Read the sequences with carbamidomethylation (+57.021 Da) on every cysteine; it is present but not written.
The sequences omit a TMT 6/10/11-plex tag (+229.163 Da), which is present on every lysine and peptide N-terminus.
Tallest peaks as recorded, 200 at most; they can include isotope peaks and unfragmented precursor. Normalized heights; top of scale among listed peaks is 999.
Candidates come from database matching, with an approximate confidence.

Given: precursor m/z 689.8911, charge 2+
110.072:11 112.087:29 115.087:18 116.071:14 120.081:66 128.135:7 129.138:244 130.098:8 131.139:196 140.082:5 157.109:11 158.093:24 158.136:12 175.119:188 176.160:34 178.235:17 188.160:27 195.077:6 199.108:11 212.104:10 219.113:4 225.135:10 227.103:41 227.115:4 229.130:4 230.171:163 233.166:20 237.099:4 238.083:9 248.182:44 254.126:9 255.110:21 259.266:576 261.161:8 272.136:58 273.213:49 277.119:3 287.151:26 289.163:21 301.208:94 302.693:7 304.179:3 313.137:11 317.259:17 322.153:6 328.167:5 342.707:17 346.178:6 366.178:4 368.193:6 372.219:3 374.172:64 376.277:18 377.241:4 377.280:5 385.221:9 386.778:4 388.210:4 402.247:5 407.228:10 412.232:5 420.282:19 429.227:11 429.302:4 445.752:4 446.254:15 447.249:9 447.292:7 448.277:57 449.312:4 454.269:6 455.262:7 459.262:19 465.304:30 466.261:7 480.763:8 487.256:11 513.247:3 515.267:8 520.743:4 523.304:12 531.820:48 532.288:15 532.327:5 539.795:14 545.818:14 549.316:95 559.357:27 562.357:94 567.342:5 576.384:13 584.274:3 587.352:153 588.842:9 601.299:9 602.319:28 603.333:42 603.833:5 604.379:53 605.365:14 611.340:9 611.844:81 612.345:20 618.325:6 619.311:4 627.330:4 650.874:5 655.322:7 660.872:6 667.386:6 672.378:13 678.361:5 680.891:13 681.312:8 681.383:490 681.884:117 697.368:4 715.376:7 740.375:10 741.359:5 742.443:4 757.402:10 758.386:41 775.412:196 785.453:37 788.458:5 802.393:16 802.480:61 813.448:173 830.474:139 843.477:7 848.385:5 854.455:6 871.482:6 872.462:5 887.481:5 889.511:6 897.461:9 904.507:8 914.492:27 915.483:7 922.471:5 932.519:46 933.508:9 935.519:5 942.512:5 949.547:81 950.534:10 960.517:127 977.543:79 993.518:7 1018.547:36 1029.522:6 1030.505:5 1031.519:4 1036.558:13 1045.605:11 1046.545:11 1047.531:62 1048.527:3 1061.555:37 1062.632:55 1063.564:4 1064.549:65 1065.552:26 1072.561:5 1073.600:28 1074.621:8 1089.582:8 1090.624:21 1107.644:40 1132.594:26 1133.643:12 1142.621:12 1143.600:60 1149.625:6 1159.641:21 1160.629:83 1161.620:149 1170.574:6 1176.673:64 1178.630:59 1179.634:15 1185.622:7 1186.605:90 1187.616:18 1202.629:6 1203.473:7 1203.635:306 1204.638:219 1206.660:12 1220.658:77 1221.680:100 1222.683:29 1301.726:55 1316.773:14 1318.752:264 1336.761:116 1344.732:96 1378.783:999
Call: AFRPEFINR 99%
Mass error: -3.2 ppm
Backbone bonds with an ion: 8 of 8
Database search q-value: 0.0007
Source protein: Negative regulator of genetic competence ClpC/MecB (clpC, P37571)
Peak labels: 112.087 -> immonium R-NH3; 120.081 -> immonium F; 128.135 -> reporter; 129.138 -> reporter; 131.139 -> reporter; 157.109 -> y1-H2O; 158.093 -> y1-NH3; 175.119 -> y1; 230.171 -> whole tag; 272.136 -> y2-NH3; 273.213 -> a1; 289.163 -> y2; 301.208 -> b1; 342.707 -> b4-NH3(2+); 374.172 -> PEF internal; 385.221 -> y3-NH3; 388.210 -> y6(2+); 402.247 -> y3; 407.228 -> b5-NH3(2+); 420.282 -> a2; 448.277 -> b2; 466.261 -> y7(2+); 480.763 -> b6-NH3(2+); 487.256 -> PEFI internal; 532.288 -> y4-NH3; 539.795 -> y8(2+); 545.818 -> b7(2+); 549.316 -> y4; 576.384 -> a3; 587.352 -> b3-NH3; 601.299 -> PEFIN internal; 604.379 -> b3; 678.361 -> y5; 680.891 -> p-H2O(2+); 681.383 -> p-NH3(2+); 681.884 -> p-NH3(2+) iso1; 757.402 -> y6-H2O; 758.386 -> y6-NH3; 775.412 -> y6; 802.480 -> a5; 813.448 -> b5-NH3; 830.474 -> b5; 914.492 -> y7-NH3; 949.547 -> a6; 960.517 -> b6-NH3; 977.543 -> b6; 1061.555 -> y8-NH3; 1062.632 -> a7; 1073.600 -> b7-NH3; 1090.624 -> b7; 1378.783 -> p

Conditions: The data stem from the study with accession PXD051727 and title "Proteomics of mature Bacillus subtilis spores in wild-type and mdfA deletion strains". Taxon: Bacillus subtilis PY79. Recorded for this sample: strain: PY79; material: mature spores; extract: high pH reversed-phase peptide fraction; fraction: 7. Protein cleavage by trypsin. Spectra were acquired on Orbitrap Fusion.